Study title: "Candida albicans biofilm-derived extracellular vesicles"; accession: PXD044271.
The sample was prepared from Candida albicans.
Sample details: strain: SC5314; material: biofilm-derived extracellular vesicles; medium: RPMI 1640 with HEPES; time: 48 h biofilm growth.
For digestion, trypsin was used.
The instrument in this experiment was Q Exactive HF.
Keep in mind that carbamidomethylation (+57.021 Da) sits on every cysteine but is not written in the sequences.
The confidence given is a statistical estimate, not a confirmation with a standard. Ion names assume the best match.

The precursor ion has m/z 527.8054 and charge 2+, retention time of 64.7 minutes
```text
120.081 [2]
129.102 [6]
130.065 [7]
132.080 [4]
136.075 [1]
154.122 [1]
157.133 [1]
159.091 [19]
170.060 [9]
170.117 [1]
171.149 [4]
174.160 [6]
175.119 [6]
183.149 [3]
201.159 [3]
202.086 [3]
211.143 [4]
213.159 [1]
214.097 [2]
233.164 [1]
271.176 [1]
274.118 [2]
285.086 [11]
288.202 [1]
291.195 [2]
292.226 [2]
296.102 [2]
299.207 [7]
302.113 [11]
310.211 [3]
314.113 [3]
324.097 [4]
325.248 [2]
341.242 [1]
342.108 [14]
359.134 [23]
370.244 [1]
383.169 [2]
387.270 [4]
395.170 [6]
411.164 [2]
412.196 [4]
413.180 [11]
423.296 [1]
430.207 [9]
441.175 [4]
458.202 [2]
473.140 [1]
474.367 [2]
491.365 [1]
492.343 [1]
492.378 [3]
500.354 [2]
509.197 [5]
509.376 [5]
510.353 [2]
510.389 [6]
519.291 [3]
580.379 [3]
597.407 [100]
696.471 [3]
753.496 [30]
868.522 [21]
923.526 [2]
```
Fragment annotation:
175.119	y1 +R
288.202	y2 +L
387.270	y3 +V
500.354	y4 +I
597.407	y5 +P
299.207	y5^2
696.471	y6 +V
753.496	y7 +G
868.522	y8 +D
302.113	b2 +WD
359.134	b3 +G
458.202	b4 +V
271.176	y2-NH3
370.244	y3-NH3
580.379	y5-NH3
274.118	a2
430.207	a4
519.291	p-NH3^2
183.149	int. PI-CO
211.143	int. PI
213.159	int. IV
310.211	int. VPI
423.296	int. PIVL
159.091	immonium W
Call: WDGVPIVLR
ID confidence: almost certain
Competing matches: none in contention
Mods: none; Elemental formula: C50H79N13O12; Monoisotopic mass: 1053.5971 Da; Share of listed intensity explained: 64%; Bonds covered: 8 of 8; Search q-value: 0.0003; Source protein: Glucose-6-phosphate 1-dehydrogenase (ZWF1, A0A1D8PEG2); Protein positions: 332-340; Protein's organism: Candida albicans; Residues the ladder does not order: none